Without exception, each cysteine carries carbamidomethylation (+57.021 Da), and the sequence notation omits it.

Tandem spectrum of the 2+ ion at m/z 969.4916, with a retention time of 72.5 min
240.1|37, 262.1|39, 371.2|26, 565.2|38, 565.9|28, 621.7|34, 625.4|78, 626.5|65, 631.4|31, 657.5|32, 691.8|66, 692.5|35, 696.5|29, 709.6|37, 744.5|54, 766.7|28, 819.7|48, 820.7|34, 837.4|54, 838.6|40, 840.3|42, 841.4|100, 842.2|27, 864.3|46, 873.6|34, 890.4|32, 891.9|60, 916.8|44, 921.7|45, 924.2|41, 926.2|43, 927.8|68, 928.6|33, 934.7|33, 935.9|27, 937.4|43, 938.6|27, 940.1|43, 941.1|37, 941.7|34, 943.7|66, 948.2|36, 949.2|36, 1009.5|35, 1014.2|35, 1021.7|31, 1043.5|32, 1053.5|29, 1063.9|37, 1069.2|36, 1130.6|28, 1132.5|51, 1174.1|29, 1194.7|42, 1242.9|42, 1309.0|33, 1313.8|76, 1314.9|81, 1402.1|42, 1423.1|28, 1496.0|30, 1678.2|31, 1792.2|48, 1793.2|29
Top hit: (+43.01)-LTMQNLNDRLASYLDK
Probability: 70%
Not ruled out: (+43.01)-ITMQNLNDRLASYLDK (confidence 20%)
The sequence fits with Ile and with Leu.
Identified fragments (best match): 262.1 (y2) | 371.2 (b3-H2O) | 625.4 (y5) | 631.4 (b5) | 657.5 (b11^2+) | 696.5 (y6) | 744.5 (b6) | 766.7 (y13-H2O^2+) | 1194.7 (y10) | 1313.8 (b11)

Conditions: Sampled organism(s): Homo sapiens. Proteins were cut into peptides with trypsin. Instrument used: LTQ Orbitrap Elite. Fragmentation used: CID. Fragment tolerance: 0.5 m/z.